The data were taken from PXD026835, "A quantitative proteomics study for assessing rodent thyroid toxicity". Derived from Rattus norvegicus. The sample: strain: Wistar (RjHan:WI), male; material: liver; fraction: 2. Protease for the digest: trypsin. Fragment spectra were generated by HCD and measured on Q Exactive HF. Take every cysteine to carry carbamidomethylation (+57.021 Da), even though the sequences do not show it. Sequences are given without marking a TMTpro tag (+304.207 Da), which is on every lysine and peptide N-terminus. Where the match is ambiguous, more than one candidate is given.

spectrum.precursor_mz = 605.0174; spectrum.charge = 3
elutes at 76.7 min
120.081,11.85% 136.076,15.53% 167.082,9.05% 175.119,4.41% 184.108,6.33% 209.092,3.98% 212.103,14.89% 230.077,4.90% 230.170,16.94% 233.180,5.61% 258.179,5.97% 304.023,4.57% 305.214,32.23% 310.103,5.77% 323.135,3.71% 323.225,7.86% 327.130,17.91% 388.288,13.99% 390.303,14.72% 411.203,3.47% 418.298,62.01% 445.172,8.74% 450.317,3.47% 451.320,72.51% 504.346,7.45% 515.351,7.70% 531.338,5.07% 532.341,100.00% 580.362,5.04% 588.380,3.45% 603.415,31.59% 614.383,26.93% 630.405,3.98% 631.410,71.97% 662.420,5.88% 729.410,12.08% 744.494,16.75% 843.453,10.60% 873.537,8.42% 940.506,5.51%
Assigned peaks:
immonium Y	136.076
PN-CO internal	184.108
PN internal	212.103
ND internal	230.077
tag ion	305.214
PND internal	327.130
a1	390.303
b1	418.298
y1	451.320
a2	504.346
b2	532.341
a3	603.415
y2	614.383
b3	631.410
y3	729.410
b4	744.494
y4	843.453
b5	873.537
y5	940.506
Assignment: LNVIEPNDYK, very strong
Monoisotopic mass: 1812.0278 Da; Mass error: +1.4 ppm; Cleavages seen: 9 of 9; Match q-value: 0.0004; Measured neutral mass: 1812.030 Da